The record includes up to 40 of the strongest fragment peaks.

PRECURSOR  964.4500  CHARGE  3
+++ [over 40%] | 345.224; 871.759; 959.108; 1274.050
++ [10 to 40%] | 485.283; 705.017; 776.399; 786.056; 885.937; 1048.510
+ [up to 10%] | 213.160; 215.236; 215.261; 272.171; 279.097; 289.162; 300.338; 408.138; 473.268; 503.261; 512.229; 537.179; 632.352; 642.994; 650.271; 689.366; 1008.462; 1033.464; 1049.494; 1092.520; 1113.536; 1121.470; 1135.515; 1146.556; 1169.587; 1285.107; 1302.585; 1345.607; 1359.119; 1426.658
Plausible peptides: {"YDEELEGERPHSFRLEQGGMADGLR": "90%"}
Error: -0.8 ppm
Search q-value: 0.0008
Protein match: U4/U6.U5 tri-snRNP-associated protein 1 (Sart1, Q9Z315)
Location: 337-361
Order not fixed by the main ion series: Y1-D2, E6-R9, P10-R14, E16-D22
Fragment assignments: y3 +GLR (345.224); y10 (1033.464); y11 +L (1146.556); y16²⁺ (885.937); b2 +YD (279.097); b3 +E (408.138); b4 +E (537.179); b5 +L (650.271); b9 (1121.470); b22²⁺ (1274.050); b23²⁺ +G (1302.585); b24²⁺ +L (1359.119); y19-NH3²⁺ (1048.510); y21-NH3²⁺ (1169.587); b17-H2O²⁺ (1049.494)

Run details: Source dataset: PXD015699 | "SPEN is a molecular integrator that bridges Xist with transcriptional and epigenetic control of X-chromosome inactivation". The sample comes from Mus musculus. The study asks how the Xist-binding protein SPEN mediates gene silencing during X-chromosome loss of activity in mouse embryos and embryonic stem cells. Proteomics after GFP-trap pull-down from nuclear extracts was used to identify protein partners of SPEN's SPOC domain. The sample: material: nuclear extract; extract: GFP-trap immunoprecipitate. Proteolysis was carried out with trypsin. Acquisition: HCD on Q Exactive HF-X.